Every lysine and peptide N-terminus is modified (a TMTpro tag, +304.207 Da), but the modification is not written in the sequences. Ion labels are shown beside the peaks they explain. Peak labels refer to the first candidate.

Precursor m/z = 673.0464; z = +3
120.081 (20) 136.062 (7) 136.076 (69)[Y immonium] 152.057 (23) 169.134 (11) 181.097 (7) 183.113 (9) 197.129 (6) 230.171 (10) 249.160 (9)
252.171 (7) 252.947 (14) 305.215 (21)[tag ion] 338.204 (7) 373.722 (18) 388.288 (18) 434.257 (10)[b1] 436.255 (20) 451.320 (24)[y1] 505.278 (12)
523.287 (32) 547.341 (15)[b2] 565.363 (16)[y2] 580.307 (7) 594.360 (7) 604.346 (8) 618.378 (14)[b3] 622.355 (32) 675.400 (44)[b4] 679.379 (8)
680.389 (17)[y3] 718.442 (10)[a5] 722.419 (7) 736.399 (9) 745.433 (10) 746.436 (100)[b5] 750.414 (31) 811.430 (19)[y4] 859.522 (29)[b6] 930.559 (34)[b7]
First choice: ELAGALAYIMDNK (99%)
Modifications: only the fixed ones; Calculated monoisotopic mass: 2016.1211 Da; Precursor mass error: -1.8 ppm; Explained intensity: 54%; Source protein: Helicase-like transcription factor (HLTF, Q14527); Protein's organism: Homo sapiens; Order not shown by the fragments: Y8-I9

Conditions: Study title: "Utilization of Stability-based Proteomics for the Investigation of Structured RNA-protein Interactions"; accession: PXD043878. Species sampled: Homo sapiens. Sample conditions: strain: LNCaP; material: nuclear lysate. The proteins were cleaved with trypsin. The peptide ions were fragmented by HCD; the mass spectrometer was Orbitrap Exploris 480.